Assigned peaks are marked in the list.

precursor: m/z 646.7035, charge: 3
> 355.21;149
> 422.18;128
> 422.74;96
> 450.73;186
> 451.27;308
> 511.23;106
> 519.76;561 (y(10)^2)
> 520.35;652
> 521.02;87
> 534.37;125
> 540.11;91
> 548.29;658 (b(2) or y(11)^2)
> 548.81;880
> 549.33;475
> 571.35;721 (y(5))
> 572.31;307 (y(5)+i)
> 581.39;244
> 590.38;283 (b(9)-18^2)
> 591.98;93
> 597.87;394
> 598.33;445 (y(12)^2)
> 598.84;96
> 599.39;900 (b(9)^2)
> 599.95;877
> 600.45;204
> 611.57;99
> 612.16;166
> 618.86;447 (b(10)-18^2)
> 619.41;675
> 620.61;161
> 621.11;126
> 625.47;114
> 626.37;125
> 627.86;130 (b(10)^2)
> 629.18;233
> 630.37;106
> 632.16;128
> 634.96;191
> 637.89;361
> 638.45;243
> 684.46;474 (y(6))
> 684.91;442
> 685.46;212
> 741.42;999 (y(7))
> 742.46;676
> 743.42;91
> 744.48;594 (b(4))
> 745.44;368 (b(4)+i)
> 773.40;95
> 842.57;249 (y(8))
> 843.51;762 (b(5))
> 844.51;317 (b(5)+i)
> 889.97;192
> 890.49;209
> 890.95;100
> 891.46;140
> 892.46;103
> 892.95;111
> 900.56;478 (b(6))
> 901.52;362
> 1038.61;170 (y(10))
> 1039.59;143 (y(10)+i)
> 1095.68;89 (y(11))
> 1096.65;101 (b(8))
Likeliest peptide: (+304.21)-NEPVVGPVTGLPVEAR
Certainty: 99%
Mods: a TMTpro tag on the N-terminus | Elemental formula: C80[13C]7H145N21[15N]2O26 | Backbone bonds with an ion: 7 of 15 | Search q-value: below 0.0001 | Protein: Periplasmic aromatic aldehyde oxidoreductase, molybdenum binding subunit YagR (KY5_0465c, A0A291Q1S9) | Position in protein: 387-402

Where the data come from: Taxonomy: Streptomyces formicae. Experimental condition: material: whole-cell biomass; medium: SFM agar; time: 5 days growth. Proteins were proteolysed with trypsin. MS/MS on Orbitrap Eclipse, fragmentation by CID. MS2 resolution: low (0.5 m/z tolerance).